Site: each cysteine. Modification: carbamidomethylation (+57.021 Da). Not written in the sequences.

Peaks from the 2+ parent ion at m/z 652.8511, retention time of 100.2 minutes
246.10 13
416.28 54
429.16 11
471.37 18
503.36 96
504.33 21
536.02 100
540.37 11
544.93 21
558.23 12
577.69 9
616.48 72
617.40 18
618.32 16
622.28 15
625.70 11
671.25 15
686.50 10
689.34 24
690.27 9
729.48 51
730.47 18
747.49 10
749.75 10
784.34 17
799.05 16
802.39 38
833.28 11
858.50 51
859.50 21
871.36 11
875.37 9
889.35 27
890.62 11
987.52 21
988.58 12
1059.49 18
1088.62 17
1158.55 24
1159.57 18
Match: DTTEELLSGLVK 0.99
Molecular formula: C56H97N13O22
Calculated monoisotopic mass: 1303.6871 Da
Precursor mass error: +0.4 ppm
Intensity explained: 84%
Cleavages seen: 9 of 11
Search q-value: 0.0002
Species: Schizosaccharomyces pombe
Fragment annotation: 246.10 y2, 416.28 y4, 503.36 y5, 616.48 y6, 729.48 y7, 858.50 y8, 987.52 y9, 1088.62 y10, 544.93 y10++, 689.34 b6, 802.39 b7, 889.35 b8, 1059.49 b10, 1158.55 b11, 536.02 y10-H2O++, 429.16 b4-H2O, 558.23 b5-H2O, 671.25 b6-H2O, 784.34 b7-H2O, 871.36 b8-H2O, 504.33 y5 M+1, 617.40 y6 M+1, 690.27 b6 M+1, 730.47 y7 M+1, 859.50 y8 M+1, 988.58 y9 M+1, 1159.57 b11 M+1

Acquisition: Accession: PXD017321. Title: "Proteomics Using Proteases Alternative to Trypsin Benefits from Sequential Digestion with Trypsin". Sample: Schizosaccharomyces pombe OY26. Experimental condition: strain: oy26; material: whole cell lysate; extract: in-gel digest with AspN. Digestion protease: Asp-N. Acquired on LTQ Orbitrap Elite with CID. Expect fragment mass errors of up to 0.5 m/z.